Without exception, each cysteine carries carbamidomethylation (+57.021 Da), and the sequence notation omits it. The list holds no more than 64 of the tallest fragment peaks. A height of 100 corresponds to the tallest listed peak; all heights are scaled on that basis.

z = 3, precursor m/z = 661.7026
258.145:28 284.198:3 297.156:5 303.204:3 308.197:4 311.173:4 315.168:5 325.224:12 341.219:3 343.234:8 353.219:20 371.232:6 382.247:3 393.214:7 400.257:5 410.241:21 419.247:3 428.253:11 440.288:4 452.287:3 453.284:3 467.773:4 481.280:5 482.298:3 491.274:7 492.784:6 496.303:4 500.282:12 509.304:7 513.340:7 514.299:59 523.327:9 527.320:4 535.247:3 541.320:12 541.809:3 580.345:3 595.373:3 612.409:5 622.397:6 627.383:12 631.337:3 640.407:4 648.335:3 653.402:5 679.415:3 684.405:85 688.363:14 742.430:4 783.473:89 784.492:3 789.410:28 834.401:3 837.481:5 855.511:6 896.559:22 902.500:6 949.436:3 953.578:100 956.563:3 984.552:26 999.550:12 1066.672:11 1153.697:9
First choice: FPIRVELEPLTGEDLVR
How sure: fairly high, 90%
Alternative assignments: none close
Modified residues: none
Chemical formula: C90H147N23O27
Calculated monoisotopic mass: 1982.0837 Da
Mass error: +1.2 ppm
Bonds covered: 7 of 16
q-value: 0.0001
Protein match: ATP-dependent protease ATPase subunit HslU (hslU, Q1D801)
Residues the ladder does not order: F1-E6, E13-R17
Fragment ions: {"419.247": "b_7-H2O(2+)", "428.253": "b_7(2+)", "491.274": "y_9-H2O(2+)", "492.784": "b_8(2+)", "496.303": "b_4-H2O", "500.282": "y_9(2+)", "595.373": "b_5-H2O", "631.337": "y_5", "688.363": "y_6", "742.430": "b_6", "789.410": "y_7", "855.511": "b_7", "902.500": "y_8", "956.563": "a_8", "984.552": "b_8", "999.550": "y_9"}
Looks chimeric with: GLSIGIVGLPNVGK, 2+, precursor 662.40. Ions: b_3 258.145, y_3 303.204, b_4 371.232, y_5 514.299, y_6 627.383, b_7 640.407, y_7 684.405, y_8 783.473, y_9 896.559, y_10 953.578, y_11 1066.672, y_12 1153.697

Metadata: In terms of species, the sample is from Myxococcus xanthus DK 1622. Sample conditions: strain: DK1622 background; material: cells. The protease here was trypsin. These are HCD spectra acquired on Orbitrap Exploris 480.